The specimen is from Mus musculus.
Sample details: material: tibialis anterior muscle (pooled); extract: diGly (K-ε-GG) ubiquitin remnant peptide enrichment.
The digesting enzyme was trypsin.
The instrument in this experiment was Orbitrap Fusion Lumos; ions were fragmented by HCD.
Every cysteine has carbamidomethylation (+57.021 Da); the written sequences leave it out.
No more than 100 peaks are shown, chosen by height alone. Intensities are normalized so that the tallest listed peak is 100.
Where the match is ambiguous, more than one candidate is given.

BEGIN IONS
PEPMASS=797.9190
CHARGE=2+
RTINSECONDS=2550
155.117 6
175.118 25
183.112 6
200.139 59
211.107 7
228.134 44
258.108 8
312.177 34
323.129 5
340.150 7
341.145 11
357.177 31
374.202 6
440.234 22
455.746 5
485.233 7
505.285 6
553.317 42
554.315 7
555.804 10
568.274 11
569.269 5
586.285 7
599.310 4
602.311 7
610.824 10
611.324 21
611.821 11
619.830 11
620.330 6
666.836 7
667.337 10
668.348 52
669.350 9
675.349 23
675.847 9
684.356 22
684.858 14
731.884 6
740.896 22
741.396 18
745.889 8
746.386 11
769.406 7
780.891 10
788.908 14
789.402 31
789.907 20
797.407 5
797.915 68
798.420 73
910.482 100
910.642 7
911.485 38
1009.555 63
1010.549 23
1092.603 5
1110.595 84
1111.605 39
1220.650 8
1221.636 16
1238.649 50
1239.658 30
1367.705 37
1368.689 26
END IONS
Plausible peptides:
1. NLEQTVK[+114.0429]DLQHR - 0.99
Monoisotopic mass: 1593.8223 Da | Precursor mass error: +0.7 ppm | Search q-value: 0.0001 | Precursor neutral mass: 1593.823 Da | Order taken from the database: none
Identified fragments:
y(6): 910.482
y(8): 1110.595
precursor++ isotope: 798.420
precursor++: 797.915
y(7): 1009.555
a(2): 200.139
y(5): 668.348
y(9): 1238.649
b(2): 228.134
y(4): 553.317
y(8) isotope: 1111.605
y(6) isotope: 911.485
y(10): 1367.705
y(2): 312.177
precursor-NH3++: 789.402
b(3): 357.177
y(9) isotope: 1239.658
y(1): 175.118
y(10)-H2O++: 675.349
y(3): 440.234
y(11)++: 740.896
y(10)++: 684.356
y(9)-NH3++: 611.324
precursor-NH3++ isotope: 789.907
y(11)++ isotope: 741.396
y(9)-NH3: 1221.636
y(10)++ isotope: 684.858
precursor-H2O++: 788.908
y(9)-NH3++ isotope: 611.821
y(9)++: 619.830
b(5)-H2O: 568.274
b(6)-H2O: 667.337
y(8)++: 555.804
y(9)-H2O++: 610.824
y(5) isotope: 669.350
y(10)-H2O++ isotope: 675.847
y(9)-H2O: 1220.650
int EQ: 258.108
b(4): 485.233
b(5): 586.285
b(2)-NH3: 211.107
b(3)-NH3: 340.150
y(9)++ isotope: 620.330
y(11)-H2O++: 731.884
y(7)++: 505.285
y(8)-H2O: 1092.603
y(6)++: 455.746
int K[+114.0429]DLQ: 599.310